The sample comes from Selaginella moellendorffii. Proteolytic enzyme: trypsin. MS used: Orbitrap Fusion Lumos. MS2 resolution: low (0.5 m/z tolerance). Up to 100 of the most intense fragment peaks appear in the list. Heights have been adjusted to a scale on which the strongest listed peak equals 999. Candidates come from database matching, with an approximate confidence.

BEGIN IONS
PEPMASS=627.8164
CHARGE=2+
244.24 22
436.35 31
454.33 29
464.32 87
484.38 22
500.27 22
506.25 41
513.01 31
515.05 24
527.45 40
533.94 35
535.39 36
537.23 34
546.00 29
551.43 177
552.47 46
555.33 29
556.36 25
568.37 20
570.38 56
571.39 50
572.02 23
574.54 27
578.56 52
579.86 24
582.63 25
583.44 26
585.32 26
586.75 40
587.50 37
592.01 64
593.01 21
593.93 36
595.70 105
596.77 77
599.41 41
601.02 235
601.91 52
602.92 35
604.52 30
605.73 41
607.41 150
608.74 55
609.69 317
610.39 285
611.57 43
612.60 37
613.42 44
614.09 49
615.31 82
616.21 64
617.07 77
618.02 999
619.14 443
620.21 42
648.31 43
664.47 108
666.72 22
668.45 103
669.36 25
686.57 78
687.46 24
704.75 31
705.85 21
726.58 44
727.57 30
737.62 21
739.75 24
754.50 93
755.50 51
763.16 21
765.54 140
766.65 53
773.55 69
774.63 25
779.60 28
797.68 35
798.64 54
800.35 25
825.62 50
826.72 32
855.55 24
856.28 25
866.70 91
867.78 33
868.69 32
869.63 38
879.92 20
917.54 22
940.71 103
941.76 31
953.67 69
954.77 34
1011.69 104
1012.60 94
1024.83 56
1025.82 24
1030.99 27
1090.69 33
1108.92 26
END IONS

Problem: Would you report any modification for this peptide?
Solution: Yes, list oxidation on M10.

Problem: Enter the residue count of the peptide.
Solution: Length: 12 residues.

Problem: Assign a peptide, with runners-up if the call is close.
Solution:
  ETASTTLSGM[Oxidation]LK, 0.99

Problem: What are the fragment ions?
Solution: 464.32 (y4), 551.43 (y5), 552.47 (y5 13C), 664.47 (y6), 765.54 (y7), 766.65 (y7 13C), 773.55 (b8-18), 774.63 (b8-18 13C), 866.70 (y8), 867.78 (y8 13C), 953.67 (y9), 954.77 (y9 13C), 1090.69 (b11-18)

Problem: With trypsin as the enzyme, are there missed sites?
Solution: No, none.

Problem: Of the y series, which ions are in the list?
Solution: y4, y5, y6, y7, y8 and y9.

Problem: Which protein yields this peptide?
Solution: BURP domain-containing protein (SELMODRAFT_440226, D8R9B6), residues 1489 to 1500 (not unique: other genes encoding it, 1).

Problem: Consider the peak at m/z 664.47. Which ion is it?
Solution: At m/z 664.47 the ion is y6, which denotes the last 6 residues (LSGMLK), charge 1+.